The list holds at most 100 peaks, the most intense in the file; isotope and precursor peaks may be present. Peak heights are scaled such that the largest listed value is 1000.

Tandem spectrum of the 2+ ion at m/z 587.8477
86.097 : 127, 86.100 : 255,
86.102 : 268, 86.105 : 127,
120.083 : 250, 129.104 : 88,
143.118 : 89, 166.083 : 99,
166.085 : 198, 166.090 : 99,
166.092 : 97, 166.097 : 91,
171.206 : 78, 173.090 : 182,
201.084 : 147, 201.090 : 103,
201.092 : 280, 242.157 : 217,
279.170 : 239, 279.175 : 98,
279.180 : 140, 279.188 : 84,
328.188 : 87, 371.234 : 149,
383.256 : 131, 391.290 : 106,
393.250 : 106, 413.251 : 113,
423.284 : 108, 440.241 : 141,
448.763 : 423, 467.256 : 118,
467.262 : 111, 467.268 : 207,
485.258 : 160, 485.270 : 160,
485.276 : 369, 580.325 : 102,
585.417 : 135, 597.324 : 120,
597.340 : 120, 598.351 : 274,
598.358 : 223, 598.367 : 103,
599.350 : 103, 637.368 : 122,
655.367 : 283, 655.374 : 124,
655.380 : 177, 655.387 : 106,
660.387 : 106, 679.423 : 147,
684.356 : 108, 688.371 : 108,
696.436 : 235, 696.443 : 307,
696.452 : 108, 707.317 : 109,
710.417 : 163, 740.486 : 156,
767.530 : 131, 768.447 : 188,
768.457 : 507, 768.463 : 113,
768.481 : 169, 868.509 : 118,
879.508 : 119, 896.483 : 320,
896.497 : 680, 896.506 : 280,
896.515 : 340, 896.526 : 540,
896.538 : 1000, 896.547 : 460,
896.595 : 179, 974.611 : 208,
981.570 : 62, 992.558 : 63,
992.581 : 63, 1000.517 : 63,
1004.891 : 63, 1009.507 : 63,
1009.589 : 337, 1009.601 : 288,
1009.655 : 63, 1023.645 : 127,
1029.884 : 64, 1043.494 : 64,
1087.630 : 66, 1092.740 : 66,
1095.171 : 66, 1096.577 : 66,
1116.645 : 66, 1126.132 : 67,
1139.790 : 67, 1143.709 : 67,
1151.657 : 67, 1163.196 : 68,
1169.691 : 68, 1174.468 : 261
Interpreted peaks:
b9++	448.763
b9	896.515
b10	1009.601
immonium F	120.083
y2	279.170
b6	598.358
y9	974.611
y1	166.085
a2	173.090
b7	655.380
b5	485.270
b2	201.084
b9-NH3++	440.241
immonium L/I	86.097
b7-H2O	637.368
b9-NH3	879.508
b8	768.463
b5-H2O	467.262
b7++	328.188
b10-NH3	992.581
Proposed peptides:
  AEGKVIGLQIF (high)
Formula: C55H91N13O15
Monoisotopic mass: 1173.6758 Da
Bond coverage: 7 of 10
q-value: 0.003
Observed mass: 1173.681 Da

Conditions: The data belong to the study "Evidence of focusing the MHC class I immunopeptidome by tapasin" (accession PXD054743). The sample analysed here came from Homo sapiens. The sample: strain: LCL 721.220; material: B-lymphoblast cell line; genotype: HLA-B*44:05 with tapasin; extract: MHC class I immunoaffinity purified peptides, acid eluted; fraction: 1. The peptides went into the measurement without being digested by a protease. Measurements were performed with TripleTOF 5600 as the instrument.